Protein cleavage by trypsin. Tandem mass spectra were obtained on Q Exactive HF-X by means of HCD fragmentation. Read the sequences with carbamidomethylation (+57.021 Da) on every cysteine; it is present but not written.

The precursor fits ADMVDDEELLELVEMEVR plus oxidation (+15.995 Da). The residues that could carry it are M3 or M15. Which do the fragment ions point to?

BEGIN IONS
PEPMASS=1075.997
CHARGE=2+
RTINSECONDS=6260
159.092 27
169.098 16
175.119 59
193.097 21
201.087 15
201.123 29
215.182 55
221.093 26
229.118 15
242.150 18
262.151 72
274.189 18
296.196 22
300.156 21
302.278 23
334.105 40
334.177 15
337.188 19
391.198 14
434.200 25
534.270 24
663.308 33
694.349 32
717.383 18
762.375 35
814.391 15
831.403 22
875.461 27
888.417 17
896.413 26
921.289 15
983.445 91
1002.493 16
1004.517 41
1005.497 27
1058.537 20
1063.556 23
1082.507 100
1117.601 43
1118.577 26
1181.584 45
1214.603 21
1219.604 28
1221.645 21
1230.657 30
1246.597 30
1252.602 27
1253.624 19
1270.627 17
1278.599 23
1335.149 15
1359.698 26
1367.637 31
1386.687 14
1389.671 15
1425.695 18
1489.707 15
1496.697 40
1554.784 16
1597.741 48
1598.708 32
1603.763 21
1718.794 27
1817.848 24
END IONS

With the modification at M3, the peptide reads ADM(+15.99)VDDEELLELVEMEVR. M3 fits b3 at 334.105, y8 at 1004.517 and y9 at 1117.601; the alternative, M15, fails to.

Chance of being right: 99%
Assignments:
175.119  y1
274.189  y2
534.270  y4
663.308  y5
762.375  y6
875.461  y7
1004.517  y8
1117.601  y9
1230.657  y10
1359.698  y11
1603.763  y13
1718.794  y14
1817.848  y15
334.105  b3